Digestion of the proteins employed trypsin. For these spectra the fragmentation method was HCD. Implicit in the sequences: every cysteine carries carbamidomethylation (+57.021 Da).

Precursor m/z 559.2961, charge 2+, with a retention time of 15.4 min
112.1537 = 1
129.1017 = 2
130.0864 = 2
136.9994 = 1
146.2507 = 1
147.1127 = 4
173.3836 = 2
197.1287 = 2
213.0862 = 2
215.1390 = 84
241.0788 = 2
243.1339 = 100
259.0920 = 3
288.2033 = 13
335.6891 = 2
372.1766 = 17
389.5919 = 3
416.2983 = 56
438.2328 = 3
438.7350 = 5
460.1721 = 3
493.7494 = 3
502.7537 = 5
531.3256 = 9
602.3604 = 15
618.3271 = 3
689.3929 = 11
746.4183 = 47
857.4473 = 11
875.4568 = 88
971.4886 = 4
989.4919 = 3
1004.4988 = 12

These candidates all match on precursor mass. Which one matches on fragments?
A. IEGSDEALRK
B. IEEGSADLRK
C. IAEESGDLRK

Candidate B. Matched b and y ions by option: 8 for A, 12 for B and 6 for C.

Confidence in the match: confident, 99%
Identified fragments:
129.1017: y1-H2O
130.0864: y1-NH3
147.1127: y1
215.1390: a2
243.1339: b2
259.0920: EE internal
372.1766: b3
416.2983: y3
438.2328: y8^2
493.7494: y9-H2O^2
502.7537: y9^2
531.3256: y4
602.3604: y5
689.3929: y6
746.4183: y7
857.4473: y8-H2O
875.4568: y8
1004.4988: y9